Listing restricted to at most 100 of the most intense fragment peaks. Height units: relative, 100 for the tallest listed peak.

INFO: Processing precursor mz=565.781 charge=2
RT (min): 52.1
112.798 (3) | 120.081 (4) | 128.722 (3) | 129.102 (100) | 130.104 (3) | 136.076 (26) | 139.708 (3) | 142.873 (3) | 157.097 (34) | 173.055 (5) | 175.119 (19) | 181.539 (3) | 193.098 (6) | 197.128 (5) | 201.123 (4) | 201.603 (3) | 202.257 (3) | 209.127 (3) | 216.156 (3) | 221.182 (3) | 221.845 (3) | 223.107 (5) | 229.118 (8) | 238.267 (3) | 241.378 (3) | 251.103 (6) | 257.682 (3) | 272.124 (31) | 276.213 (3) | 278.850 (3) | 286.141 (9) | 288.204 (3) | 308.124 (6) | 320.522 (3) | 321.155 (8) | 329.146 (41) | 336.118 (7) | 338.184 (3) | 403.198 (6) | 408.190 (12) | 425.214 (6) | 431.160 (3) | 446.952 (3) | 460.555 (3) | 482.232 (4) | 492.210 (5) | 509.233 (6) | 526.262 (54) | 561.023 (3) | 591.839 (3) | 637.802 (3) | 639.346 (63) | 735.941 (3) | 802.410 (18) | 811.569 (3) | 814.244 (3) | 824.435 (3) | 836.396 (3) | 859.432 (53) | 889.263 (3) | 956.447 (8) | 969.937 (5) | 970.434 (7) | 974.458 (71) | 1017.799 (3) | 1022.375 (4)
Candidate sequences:
1. (+43.01)-IDGYITSYR [high]
PTMs: carbamylation on the N-terminus
Elemental formula: C50H75N13O17
Bond coverage: 8 of 8
Protein match: Titin (TTN, Q8WZ42)
Position in protein: 19757-19765
Order taken from the database: none
Fragment annotation: 129.10 = a1; 974.46 = y8; 639.35 = y5; 526.26 = y4; 859.43 = y7; 329.15 = b3; 157.10 = b1; 272.12 = b2; 136.08 = imm. Y; 175.12 = y1; 802.41 = y6; 408.19 = y3-NH3; 321.16 = y2-NH3; 336.12 = DGY internal; 425.21 = y3; 251.10 = SY internal; 509.23 = y4-NH3; 223.11 = SY-CO internal; 492.21 = b4; 173.06 = DG internal; 338.18 = y2; 130.10 = a1 iso1

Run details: The material is from Homo sapiens. The peptides come from proteins digested with trypsin. Precursors were fragmented using HCD.